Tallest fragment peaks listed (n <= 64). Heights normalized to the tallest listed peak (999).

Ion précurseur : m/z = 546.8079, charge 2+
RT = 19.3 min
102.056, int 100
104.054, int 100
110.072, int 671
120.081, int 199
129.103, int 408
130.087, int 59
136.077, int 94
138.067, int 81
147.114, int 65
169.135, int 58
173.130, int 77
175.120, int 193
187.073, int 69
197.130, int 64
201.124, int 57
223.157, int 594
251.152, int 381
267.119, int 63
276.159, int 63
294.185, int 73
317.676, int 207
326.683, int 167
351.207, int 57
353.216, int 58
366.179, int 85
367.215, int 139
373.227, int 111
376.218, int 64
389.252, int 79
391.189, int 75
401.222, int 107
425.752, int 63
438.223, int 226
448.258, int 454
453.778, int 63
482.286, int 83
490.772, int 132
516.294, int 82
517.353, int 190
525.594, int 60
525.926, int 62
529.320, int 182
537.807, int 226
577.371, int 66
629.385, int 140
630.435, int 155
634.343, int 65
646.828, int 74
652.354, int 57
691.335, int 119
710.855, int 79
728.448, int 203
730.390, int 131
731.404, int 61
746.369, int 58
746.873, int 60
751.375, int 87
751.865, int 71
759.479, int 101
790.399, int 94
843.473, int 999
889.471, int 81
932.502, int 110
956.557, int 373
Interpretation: EGFEIKTLR, 99%
Modified residues: none
Elemental formula: C49H81N13O15
Error: +3.4 ppm
Explained intensity: 15%
Taxon: Acididesulfobacillus acetoxydans
Measured neutral mass: 1091.601 Da
Residues the ladder does not order: T7-L8
What each peak is: 102.056 [a1], 120.081 [imm F], 175.120 [y1], 187.073 [b2], 389.252 [y3], 453.778 [y7²⁺], 482.286 [y8²⁺], 517.353 [y4], 537.807 [parent-H2O²⁺], 630.435 [y5], 759.479 [y6]

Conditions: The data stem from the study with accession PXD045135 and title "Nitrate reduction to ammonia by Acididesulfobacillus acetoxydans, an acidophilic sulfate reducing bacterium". The biological source of the sample is Acididesulfobacillus acetoxydans. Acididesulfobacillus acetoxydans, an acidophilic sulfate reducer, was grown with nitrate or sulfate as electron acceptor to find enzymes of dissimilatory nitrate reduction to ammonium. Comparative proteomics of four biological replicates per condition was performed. The sample: strain: DSM 29876; material: cells; medium: anoxic basal medium with glycerol and yeast extract; time: mid-exponential phase; treatment: sulfate as electron acceptor (20 mM sulfate). Proteolysis was carried out with trypsin. Instrument: Orbitrap Exploris 480, HCD.